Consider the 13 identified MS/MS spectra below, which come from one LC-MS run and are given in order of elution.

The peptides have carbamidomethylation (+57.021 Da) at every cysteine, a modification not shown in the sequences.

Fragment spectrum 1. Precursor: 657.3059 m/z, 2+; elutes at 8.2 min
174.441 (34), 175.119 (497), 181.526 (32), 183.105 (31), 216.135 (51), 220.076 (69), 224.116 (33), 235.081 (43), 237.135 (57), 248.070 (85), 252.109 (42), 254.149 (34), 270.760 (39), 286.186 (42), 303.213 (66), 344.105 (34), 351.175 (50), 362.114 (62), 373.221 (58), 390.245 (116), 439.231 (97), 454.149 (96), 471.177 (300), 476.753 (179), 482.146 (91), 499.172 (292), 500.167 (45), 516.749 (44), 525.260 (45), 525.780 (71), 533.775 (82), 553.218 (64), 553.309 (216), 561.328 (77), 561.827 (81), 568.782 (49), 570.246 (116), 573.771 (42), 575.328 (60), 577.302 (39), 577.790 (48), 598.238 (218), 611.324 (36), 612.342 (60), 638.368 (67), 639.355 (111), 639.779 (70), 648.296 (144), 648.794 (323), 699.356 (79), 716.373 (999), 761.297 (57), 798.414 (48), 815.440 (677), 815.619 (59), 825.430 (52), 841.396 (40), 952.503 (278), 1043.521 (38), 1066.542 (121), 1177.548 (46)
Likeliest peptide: CSNHVYYSKR (prob. 99%)
Precursor mass error: -0.8 ppm
Cleavages seen: 8 of 9
Annotation: y1 (175.119); internal-SK (216.135); a2 (220.076); internal-NH-CO (224.116); internal-HV (237.135); b2 (248.070); internal-NH (252.109); y2-NH3 (286.186); y2 (303.213); b3-H2O (344.105); internal-NHV (351.175); b3 (362.114); y3-NH3 (373.221); y3 (390.245); a4 (471.177); y7 2+ (476.753); b4-NH3 (482.146); b4 (499.172); y8-NH3 2+ (525.260); y8 2+ (533.775); y4 (553.309); y9-NH3 2+ (568.782); b9 2+ (570.246); b5 (598.238); precursor-H2O 2+ (648.296); precursor-NH3 2+ (648.794); y5 (716.373); b6 (761.297); y6-NH3 (798.414); y6 (815.440); y7 (952.503); y8 (1066.542)

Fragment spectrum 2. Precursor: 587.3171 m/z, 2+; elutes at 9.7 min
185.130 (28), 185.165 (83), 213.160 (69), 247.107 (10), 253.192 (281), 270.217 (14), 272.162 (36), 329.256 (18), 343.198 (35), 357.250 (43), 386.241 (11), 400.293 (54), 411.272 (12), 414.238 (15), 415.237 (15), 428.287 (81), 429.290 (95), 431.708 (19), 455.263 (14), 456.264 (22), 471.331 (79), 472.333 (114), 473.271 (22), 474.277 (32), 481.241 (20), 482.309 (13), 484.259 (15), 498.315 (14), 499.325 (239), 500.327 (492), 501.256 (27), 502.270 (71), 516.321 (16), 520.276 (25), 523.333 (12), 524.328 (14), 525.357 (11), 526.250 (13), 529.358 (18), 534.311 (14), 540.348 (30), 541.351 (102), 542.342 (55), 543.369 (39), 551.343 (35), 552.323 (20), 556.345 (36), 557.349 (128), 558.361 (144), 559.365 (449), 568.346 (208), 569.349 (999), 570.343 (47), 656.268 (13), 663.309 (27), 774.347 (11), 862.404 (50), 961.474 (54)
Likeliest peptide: VLVAQHDTYK (prob. 90%)
Precursor mass error: +0.6 ppm
Cleavages seen: 4 of 9
Annotation: a2 (185.165); b2 (213.160); y7 2+ (431.708); y8 2+ (481.241); y4 (526.250); y5 (663.309); y6-NH3 (774.347); y7 (862.404); y8 (961.474)

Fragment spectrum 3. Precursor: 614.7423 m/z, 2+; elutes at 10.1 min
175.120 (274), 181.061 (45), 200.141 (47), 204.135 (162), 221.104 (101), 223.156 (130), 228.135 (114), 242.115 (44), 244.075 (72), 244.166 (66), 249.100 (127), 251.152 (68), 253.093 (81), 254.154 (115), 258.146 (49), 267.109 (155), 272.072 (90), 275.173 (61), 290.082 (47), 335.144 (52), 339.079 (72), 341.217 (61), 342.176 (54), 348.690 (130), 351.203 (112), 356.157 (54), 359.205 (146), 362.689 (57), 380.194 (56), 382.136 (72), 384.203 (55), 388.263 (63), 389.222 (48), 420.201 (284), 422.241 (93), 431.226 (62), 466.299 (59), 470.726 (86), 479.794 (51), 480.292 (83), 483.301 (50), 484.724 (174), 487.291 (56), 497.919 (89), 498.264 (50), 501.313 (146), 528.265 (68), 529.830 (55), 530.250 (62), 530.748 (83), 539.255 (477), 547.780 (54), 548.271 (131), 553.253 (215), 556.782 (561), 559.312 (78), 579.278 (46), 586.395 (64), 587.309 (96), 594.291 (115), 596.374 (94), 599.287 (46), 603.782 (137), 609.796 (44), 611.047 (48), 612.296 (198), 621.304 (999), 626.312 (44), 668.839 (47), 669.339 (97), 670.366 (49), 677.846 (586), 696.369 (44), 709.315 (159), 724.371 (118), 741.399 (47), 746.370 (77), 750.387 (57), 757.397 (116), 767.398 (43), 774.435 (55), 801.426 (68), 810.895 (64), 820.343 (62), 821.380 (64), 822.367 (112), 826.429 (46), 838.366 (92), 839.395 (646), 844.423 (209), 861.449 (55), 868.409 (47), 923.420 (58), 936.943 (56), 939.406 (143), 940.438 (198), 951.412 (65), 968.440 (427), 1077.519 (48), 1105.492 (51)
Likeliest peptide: ECTEDGDAFGK (prob. 90%)
Precursor mass error: -1.1 ppm
Cleavages seen: 7 of 10
Protein: Binder of sperm protein homolog 1 (LOC106007309, A0A8U0TG33)
Annotation: y2 (204.135); b2-H2O (272.072); b2 (290.082); y3 (351.203); y4 (422.241); y6 (594.291); y7 (709.315); y8-H2O (820.343); y8 (838.366); y9 (939.406)
Probably mixed in: RPFWHDEHIEGGHSSTARPSR, 4+, precursor 615.55. Ions: y1 (175.120); y3 (359.205); b4 (587.309); b5 (724.371); b6 (839.395); b7 (968.440)

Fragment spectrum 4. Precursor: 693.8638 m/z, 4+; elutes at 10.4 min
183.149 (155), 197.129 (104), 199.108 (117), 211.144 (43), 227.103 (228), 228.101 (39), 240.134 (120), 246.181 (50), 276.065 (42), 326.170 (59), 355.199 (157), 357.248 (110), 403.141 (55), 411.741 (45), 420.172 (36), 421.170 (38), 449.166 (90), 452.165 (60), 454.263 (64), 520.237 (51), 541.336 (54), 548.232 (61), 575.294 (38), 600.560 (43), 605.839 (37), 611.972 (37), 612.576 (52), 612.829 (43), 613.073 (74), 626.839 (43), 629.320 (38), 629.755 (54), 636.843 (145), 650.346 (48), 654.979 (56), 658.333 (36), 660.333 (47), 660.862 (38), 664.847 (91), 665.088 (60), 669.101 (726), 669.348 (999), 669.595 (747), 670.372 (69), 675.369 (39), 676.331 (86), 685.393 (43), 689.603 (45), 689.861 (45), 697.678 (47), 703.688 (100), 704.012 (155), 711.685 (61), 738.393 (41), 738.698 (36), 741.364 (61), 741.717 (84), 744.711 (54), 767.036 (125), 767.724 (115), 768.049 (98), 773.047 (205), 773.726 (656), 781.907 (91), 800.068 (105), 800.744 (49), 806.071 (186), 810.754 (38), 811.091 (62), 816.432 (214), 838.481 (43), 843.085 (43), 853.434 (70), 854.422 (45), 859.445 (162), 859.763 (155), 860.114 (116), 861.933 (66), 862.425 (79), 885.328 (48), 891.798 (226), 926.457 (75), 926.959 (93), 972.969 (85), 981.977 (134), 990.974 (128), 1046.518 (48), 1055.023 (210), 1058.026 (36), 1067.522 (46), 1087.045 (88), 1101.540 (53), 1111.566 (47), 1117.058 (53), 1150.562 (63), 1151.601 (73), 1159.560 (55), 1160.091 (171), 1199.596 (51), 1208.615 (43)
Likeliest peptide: VPEKPIKEECSHQSERPVTPSPIK (prob. 99%)
Precursor mass error: -0.5 ppm
Cleavages seen: 14 of 23
Annotation: b2 (197.129); b3 (326.170); internal-PEK (355.199); y3 (357.248); b4 (454.263); y5 (541.336); y11 2+ (605.839); y21 4+ (612.576); y21 4+ iso1 (612.829); y12-H2O 2+ (660.862); y23 4+ (669.101); y23 4+ iso1 (669.348); y23 4+ iso2 (669.595); precursor-NH3 4+ (689.603); y18 3+ (703.688); y13 2+ (738.393); b19 3+ (744.711); y20 3+ (773.726); y14 2+ (781.907); b21 3+ (806.071); y21 3+ (816.432); y15-NH3 2+ (853.434); y22 3+ (859.445); y15 2+ (861.933); y23 3+ (891.798); y16 2+ (926.457); y16 2+ iso1 (926.959); y17-H2O 2+ (981.977); y17 2+ (990.974); y18-NH3 2+ (1046.518); y18 2+ (1055.023); y19 2+ (1111.566); y20-NH3 2+ (1151.601); y20 2+ (1160.091); b21-H2O 2+ (1199.596); b21 2+ (1208.615)

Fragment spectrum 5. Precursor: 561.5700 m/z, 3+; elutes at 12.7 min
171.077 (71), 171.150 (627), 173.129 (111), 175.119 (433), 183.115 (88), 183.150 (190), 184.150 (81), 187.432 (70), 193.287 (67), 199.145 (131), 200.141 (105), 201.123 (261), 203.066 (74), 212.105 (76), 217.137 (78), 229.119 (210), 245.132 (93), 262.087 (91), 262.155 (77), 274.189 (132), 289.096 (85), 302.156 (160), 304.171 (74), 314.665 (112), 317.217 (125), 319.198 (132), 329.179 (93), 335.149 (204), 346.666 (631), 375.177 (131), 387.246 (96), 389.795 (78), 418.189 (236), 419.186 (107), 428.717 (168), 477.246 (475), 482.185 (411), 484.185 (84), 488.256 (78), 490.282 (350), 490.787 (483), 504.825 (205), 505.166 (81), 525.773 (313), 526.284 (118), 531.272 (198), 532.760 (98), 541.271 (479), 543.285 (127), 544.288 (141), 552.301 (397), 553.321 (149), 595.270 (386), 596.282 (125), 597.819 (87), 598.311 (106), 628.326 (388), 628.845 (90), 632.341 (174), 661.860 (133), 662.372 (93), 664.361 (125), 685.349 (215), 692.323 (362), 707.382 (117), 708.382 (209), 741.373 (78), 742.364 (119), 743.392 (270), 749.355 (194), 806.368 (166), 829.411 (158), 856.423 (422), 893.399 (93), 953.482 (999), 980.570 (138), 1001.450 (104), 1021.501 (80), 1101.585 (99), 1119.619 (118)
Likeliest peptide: IDTCQGDSGGPLM[Oxidation]CR (prob. 99%)
Precursor mass error: +1.4 ppm
Cleavages seen: 9 of 14
Annotation: y1 (175.119); a2 (201.123); internal-GGP (212.105); b2 (229.119); y5-CH4SO 2+ (314.665); y2 (335.149); y5 2+ (346.666); y6 2+ (375.177); y3-CH4SO (418.189); y3 (482.185); y4-CH4SO (531.272); y4 (595.270); y5-CH4SO (628.326); y6-CH4SO (685.349); y5 (692.323); y7-CH4SO (742.364); y7 (806.368); y8 (893.399); y10-CH4SO (1001.450)

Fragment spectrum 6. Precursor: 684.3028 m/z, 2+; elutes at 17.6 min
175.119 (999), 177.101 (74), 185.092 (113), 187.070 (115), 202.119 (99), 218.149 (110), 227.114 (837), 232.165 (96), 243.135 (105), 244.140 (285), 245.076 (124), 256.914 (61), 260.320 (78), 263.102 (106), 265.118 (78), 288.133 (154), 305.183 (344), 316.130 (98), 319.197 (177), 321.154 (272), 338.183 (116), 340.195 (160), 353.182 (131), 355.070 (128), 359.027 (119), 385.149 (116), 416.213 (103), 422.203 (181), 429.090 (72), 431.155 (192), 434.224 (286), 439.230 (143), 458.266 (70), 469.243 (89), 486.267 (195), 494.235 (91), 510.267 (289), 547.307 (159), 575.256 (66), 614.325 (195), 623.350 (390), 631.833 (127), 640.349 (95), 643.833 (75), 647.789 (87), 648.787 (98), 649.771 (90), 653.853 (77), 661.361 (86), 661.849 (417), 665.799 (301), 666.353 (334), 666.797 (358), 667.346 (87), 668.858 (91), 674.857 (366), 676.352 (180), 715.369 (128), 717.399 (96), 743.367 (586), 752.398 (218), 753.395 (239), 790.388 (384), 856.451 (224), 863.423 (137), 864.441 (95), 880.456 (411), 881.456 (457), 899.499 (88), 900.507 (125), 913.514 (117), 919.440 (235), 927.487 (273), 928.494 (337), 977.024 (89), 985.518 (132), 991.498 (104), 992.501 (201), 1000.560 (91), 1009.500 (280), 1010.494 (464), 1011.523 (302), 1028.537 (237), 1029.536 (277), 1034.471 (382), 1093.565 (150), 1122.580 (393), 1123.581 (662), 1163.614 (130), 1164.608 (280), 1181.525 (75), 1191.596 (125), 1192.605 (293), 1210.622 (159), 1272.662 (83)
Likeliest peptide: EGFDENEIESAK (prob. 90%)
Precursor mass error: +1.6 ppm
Cleavages seen: 9 of 11
Protein: Polycystin-2-like protein 2 (PKD2L2, A0A8U0SS07)
Annotation: b2 (187.070); y2 (218.149); y3 (305.183); b3-H2O (316.130); y4-H2O (416.213); b4-H2O (431.155); y4 (434.224); y5 (547.307); y6 (676.352); y7 (790.388); y8 (919.440); y9 (1034.471); y10 (1181.525)
Probably mixed in: SRLEQEIATYR, 2+, precursor 683.36. Ions: y1 (175.119); b2 (244.140); y2 (338.183); y3 (439.230); b4 (486.267); y4 (510.267); b5 (614.325); y5 (623.350); b6 (743.367); b7 (856.451); y7 (880.456); b8 (927.487); y8 (1009.500); b9 (1028.537); y9 (1122.580); b10 (1191.596)

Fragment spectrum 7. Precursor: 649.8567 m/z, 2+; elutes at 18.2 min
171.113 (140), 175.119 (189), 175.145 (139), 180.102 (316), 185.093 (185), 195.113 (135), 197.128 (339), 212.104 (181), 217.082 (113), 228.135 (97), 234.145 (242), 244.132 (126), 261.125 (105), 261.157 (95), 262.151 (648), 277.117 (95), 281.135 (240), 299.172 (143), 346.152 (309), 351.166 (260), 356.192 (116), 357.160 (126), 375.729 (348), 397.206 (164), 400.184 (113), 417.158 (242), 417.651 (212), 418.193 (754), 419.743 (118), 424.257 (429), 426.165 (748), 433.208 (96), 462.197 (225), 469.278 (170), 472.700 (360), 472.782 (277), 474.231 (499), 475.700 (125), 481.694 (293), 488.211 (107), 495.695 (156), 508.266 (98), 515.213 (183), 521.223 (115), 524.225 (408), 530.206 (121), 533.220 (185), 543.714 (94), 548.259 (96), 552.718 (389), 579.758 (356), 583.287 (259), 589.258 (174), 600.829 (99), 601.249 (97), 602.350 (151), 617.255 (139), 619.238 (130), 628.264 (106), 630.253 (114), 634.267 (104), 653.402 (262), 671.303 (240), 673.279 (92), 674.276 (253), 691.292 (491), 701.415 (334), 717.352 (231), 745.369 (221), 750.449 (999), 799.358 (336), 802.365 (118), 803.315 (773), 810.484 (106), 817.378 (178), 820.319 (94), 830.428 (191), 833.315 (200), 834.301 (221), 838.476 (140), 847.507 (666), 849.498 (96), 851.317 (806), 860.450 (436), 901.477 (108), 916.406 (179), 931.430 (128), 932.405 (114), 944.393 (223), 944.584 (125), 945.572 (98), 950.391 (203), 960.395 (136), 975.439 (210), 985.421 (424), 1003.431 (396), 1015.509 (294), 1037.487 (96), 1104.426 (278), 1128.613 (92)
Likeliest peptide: GIINAIKDPDSR (prob. 90%)
Precursor mass error: -0.1 ppm
Cleavages seen: 9 of 11
Annotation: b2 (171.113); y1 (175.119); y2 (262.151); b5 (469.278); y4 (474.231); y9 2+ (508.266); y5 (589.258); y6 (717.352); y7 (830.428); y8 (901.477); y9 (1015.509); y10 (1128.613)

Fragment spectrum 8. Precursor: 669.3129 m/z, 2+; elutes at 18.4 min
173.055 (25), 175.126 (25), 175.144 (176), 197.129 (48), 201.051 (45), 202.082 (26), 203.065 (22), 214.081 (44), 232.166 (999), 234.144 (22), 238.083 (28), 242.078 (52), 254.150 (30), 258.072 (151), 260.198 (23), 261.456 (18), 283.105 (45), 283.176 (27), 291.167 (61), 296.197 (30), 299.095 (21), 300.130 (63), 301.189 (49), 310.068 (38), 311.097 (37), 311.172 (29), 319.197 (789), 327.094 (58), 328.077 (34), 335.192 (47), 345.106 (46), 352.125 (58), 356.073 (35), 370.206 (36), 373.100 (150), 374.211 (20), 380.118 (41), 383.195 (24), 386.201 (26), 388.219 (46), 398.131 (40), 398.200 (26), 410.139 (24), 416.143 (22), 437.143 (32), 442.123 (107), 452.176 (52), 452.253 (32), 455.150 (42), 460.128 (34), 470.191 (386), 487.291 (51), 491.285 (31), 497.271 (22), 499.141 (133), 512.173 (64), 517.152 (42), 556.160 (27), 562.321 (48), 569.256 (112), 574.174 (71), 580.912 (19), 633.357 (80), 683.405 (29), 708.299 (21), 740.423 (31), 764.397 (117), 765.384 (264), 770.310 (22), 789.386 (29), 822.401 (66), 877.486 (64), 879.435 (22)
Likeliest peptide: EGGGCIMAASIGSK (prob. 90%)
Precursor mass error: -0.2 ppm
Cleavages seen: 7 of 13
Annotation: y2 (234.144); b4-H2O (283.105); y3 (291.167); y5 (491.285); y6 (562.321); y7 (633.357); y8 (764.397); y9 (877.486)

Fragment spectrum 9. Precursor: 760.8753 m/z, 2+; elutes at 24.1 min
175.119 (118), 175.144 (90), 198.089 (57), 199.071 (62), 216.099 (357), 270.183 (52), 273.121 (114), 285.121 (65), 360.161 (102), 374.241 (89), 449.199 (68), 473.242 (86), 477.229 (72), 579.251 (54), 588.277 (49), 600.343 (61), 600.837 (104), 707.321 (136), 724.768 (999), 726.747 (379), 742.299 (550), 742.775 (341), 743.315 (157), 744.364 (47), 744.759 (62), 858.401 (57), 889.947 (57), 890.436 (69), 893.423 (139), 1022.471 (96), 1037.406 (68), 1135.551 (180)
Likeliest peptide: NTGILESVTEQDSK (prob. 99%)
Precursor mass error: -0.4 ppm
Cleavages seen: 7 of 13
Protein: Ig-like domain-containing protein (M3YD79)
Annotation: b2-H2O (198.089); b2-NH3 (199.071); b2 (216.099); b3 (273.121); y4 (477.229); y6 (707.321); y8 (893.423); y9 (1022.471); y10 (1135.551)

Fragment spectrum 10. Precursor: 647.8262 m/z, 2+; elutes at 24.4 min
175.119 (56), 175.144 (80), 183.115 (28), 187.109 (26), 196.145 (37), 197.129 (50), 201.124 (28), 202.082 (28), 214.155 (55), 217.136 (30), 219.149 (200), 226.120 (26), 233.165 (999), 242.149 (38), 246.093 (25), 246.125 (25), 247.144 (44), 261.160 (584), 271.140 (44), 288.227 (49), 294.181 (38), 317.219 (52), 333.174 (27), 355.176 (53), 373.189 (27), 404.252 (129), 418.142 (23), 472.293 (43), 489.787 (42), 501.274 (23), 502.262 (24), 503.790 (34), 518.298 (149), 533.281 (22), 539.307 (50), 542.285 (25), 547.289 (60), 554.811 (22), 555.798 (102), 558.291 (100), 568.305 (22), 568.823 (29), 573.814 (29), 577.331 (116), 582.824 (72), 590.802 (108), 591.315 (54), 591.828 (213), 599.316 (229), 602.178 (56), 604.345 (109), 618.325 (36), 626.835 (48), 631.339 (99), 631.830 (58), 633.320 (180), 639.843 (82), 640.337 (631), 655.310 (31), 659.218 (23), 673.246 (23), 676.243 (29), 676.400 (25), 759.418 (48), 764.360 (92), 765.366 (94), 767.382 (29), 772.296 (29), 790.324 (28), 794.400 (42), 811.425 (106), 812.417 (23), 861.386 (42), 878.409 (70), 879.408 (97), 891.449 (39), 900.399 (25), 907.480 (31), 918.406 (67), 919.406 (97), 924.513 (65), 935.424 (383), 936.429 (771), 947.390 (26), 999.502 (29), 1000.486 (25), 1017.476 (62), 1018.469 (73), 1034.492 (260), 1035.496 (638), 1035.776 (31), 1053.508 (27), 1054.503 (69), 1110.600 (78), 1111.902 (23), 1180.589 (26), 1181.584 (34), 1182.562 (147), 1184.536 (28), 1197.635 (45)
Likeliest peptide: IFVGNMDNSGLK (prob. 99%)
Precursor mass error: -0.7 ppm
Cleavages seen: 8 of 11
Annotation: a2 (233.165); b2 (261.160); internal-VGN (271.140); y3 (317.219); y4 (404.252); internal-GNMD (418.142); y5 (518.298); y6 (633.320); y7 (764.360); y8-NH3 (861.386); y8 (878.409); y9-NH3 (918.406); y9 (935.424); y10-NH3 (1017.476); y10 (1034.492)

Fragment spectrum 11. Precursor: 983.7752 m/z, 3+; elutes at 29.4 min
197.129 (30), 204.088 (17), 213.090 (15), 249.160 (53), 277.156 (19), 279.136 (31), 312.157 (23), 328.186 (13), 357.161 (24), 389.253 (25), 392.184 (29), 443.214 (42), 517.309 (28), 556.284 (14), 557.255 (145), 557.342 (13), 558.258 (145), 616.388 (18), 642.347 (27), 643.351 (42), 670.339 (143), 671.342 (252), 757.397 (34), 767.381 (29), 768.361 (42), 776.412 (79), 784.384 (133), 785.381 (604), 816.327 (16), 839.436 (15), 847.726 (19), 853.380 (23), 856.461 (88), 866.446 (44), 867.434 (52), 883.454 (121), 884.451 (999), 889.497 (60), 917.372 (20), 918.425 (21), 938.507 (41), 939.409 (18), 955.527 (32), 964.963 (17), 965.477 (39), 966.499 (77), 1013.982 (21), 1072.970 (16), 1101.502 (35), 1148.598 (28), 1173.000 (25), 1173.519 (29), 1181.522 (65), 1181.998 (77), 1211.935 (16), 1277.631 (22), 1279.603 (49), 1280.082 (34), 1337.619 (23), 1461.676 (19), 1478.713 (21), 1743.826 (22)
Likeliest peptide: IYDPVCGTDGETYSNECVLCVQNKK (prob. 90%)
Precursor mass error: +1.6 ppm
Cleavages seen: 14 of 24
Protein: Serine protease inhibitor Kazal-type 1 (SPINK1, M3Y8P9)
Annotation: a2 (249.160); b2 (277.156); y3 (389.253); b3 (392.184); y4 (517.309); y5 (616.388); y6 (776.412); y7 (889.497); y16 2+ (964.963); y18 2+ (1072.970); y19 2+ (1101.502); y9 (1148.598); y20-NH3 2+ (1173.000); y20 2+ (1181.522); y10 (1277.631); y12-NH3 (1461.676); y12 (1478.713)

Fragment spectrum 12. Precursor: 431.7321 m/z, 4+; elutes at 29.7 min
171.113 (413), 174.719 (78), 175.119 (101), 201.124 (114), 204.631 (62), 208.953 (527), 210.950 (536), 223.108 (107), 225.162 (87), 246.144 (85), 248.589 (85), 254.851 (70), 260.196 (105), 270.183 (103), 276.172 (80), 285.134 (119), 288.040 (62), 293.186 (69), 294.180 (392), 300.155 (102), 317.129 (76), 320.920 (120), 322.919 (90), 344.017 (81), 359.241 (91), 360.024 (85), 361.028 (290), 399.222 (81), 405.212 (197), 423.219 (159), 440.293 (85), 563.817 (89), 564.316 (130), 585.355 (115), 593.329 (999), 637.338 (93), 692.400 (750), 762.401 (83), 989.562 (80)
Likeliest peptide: LSSYFHFKEPVELK (prob. 90%)
Precursor mass error: +0.7 ppm
Cleavages seen: 6 of 13
Annotation: b2 (201.124); y2 (260.196); y5 2+ (293.186); y9 2+ (563.817); y5 (585.355); y10 2+ (637.338); y12 2+ (762.401); y8 (989.562)

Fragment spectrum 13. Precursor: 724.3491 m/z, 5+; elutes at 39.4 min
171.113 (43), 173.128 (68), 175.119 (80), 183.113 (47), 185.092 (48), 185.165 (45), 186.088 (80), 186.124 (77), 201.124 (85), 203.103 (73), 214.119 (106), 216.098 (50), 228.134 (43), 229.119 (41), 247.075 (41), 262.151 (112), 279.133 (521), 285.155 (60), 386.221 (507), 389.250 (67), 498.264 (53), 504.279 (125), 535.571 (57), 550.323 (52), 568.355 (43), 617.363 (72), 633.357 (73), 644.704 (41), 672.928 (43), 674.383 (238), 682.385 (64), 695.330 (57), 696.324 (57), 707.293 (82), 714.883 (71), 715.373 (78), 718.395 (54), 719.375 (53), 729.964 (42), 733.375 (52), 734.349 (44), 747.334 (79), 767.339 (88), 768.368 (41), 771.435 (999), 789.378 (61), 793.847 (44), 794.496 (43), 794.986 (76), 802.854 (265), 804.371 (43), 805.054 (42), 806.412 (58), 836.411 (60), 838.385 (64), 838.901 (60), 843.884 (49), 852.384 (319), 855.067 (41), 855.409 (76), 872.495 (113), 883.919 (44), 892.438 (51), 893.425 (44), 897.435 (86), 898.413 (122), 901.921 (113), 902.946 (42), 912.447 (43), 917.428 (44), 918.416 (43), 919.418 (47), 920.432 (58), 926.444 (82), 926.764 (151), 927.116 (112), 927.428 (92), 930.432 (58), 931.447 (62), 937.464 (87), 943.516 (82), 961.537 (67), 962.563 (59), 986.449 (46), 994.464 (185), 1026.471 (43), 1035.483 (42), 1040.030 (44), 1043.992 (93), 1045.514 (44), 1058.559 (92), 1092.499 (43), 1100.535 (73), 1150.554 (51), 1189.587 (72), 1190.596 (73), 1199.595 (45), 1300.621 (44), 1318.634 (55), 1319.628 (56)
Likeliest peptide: KNHEEEMKEFSSQVVGQVNVEMDATPGIDLTR (prob. 99%)
Precursor mass error: -1.3 ppm
Cleavages seen: 20 of 31
Annotation: internal-GI (171.113); y1 (175.119); internal-GQ (186.088); y3-H2O 2+ (186.124); internal-VE-CO (201.124); internal-VN (214.119); internal-SQ (216.098); internal-QV (228.134); internal-VE (229.119); internal-MD (247.075); internal-VGQ (285.155); y7 2+ (386.221); y3 (389.250); y4 (504.279); b13 3+ (535.571); y5 (617.363); y6 (674.383); b18 3+ (696.324); b19 3+ (734.349); b6 (767.339); y7 (771.435); b13-H2O 2+ (793.847); b13 2+ (802.854); b14-NH3 2+ (843.884); b14 2+ (852.384); y8 (872.495); b15 2+ (901.921); b16 2+ (930.432); y9 (943.516); b17 2+ (994.464); b8 (1026.471); b18-NH3 2+ (1035.483); b18 2+ (1043.992); y10 (1058.559); b19-NH3 2+ (1092.499); b20 2+ (1150.554); y11 (1189.587); y11 iso1 (1190.596); y12-H2O (1300.621); y12 (1318.634); y12 iso1 (1319.628)

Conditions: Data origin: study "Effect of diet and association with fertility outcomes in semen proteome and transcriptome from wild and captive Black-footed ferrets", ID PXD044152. The sample was obtained from Mustela nigripes. Semen pellets lysed in RIPA buffer with protease/phosphatase inhibitors; S-Trap tryptic digestion; C18 nanoLC (60 min) on Orbitrap Exploris 480, data-dependent top-30 HCD acquisition; label-free quantification with MSFragger/IonQuant. The sample: material: semen (pooled by diet group); method: C18 nanoLC 60 min, Orbitrap Exploris 480, data-dependent acquisition. Cleaved with trypsin.